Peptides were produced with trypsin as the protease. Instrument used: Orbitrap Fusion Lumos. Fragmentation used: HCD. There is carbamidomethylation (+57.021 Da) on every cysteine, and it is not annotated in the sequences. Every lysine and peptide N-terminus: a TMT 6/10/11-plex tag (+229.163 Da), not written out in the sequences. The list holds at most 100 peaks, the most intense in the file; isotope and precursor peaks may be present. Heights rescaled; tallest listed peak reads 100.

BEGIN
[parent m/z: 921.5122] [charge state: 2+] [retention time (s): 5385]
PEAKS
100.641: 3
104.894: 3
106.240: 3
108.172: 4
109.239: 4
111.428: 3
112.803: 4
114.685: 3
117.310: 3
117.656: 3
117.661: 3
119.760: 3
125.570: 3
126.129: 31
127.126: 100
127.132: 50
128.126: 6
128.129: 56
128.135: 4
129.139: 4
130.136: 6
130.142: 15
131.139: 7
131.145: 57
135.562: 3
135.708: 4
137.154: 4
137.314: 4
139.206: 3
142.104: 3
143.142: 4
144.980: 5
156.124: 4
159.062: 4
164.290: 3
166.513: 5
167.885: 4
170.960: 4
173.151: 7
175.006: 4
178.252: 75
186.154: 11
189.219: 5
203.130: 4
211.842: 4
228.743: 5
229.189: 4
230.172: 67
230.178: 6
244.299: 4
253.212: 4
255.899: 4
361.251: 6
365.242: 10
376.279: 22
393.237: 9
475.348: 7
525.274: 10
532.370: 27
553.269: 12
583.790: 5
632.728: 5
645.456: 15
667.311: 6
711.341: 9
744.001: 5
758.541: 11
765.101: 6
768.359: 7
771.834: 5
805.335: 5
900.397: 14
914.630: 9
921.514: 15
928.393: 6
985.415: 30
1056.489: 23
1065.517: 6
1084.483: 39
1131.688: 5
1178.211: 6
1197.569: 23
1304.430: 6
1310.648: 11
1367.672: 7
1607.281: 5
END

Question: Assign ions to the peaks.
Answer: y1 = 376.28, y2 = 475.35, y3 = 532.37, y4 = 645.46, y5 = 758.54, y7 = 914.63, y9 = 1131.69, b1 = 393.24, b2 = 553.27, b4 = 711.34, b5 = 768.36, b6 = 928.39, b7 = 985.42, b8 = 1084.48, b9 = 1197.57, b10 = 1310.65, b11 = 1367.67, a1 = 365.24, a2 = 525.27, a6 = 900.40, a8 = 1056.49, precursor^2+ = 921.51, cleaved tag = 230.17, tag reporter = 126.13, tag reporter = 127.13, tag reporter = 127.13, tag reporter = 128.13, tag reporter = 128.13, tag reporter = 128.14, tag reporter = 129.14, tag reporter = 130.14, tag reporter = 130.14, tag reporter = 131.14, tag reporter = 131.15

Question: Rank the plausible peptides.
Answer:
1. YCGTGCGVLIGVK, probability 0.99

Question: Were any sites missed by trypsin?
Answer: None.

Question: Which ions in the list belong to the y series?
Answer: y1, y2, y3, y4, y5, y7 and y9.

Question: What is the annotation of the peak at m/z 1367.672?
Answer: The annotation at m/z 1367.672 is b11, which stands for the first 11 residues (YCGTGCGVLIG), charge 1+.

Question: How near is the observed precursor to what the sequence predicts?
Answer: Expected m/z 921.5045; deviation +8.3 ppm.